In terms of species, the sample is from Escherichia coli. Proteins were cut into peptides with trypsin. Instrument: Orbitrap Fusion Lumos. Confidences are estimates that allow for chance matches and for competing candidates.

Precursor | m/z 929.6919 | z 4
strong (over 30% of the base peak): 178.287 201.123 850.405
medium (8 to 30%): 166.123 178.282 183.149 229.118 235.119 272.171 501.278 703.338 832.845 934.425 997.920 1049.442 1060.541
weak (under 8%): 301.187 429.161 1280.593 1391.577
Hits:
  DLVPDTDSYQEIFAQPHLIDENDPLFSDTQPR [60%]
Identified fragments:
201.123,a2
229.118,b2
235.119,internal-PH
272.171,y2
429.161,internal-PDTD
501.278,y4
703.338,y6
850.405,y7
1060.541,y9